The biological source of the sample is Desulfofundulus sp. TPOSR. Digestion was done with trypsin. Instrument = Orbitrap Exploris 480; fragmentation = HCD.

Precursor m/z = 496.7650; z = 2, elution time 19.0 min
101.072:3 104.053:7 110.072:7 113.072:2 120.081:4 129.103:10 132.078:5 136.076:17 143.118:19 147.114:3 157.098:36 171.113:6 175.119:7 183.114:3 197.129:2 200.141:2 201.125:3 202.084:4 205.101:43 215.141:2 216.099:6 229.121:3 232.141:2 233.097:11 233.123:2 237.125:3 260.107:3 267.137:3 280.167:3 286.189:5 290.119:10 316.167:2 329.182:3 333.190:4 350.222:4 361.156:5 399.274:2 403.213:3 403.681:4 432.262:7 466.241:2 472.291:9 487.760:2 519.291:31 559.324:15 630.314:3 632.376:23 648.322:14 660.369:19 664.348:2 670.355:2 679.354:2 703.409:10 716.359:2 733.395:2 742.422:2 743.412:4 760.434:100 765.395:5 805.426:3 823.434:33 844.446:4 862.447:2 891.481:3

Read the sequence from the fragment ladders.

The precursor's neutral mass is 991.515 Da, given m/z 496.7650 and charge 2+.

The y-ion series, read from the C-terminus, with a start of 19.018 (water plus a proton):
y1 175.119: +156.101 = R
y2 232.141: +57.022 = G
y3 333.190: +101.049 = T
y4 432.262: +99.072 = V
y5 519.291: +87.029 = S
y6 632.376: +113.085 = L/I
y7 703.409: +71.033 = A
y8 760.434: +57.025 = G
y9 891.481: +131.047 = M
From: last y ion; to: whole peptide (MH+); difference: 101.04 = T

We read the b series from the N-terminus, starting from a proton (1.007):
b2 233.097: +232.090 = a gap that fits M + T (order open)
b3 290.119: +57.022 = G
b4 361.156: +71.037 = A

Answer: the peptide is TMGALSVTGR, with calculated mass 991.512 Da. Telling L from I takes more than these masses.

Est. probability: 99%
Ion assignments: immonium M 104.053 | y1 175.119 | int. LS-18 183.114 | int. LS 201.125 | a2 205.101 | y2 232.141 | b2 233.097 | int. MGA 260.107 | b3 290.119 | y3-17 316.167 | int. GALS 329.182 | y3 333.190 | b4 361.156 | y4 432.262 | parent-18^2 487.760 | y5 519.291 | y6 632.376 | y7 703.409 | y8-18 742.422 | y8-17 743.412 | y8 760.434 | y9 891.481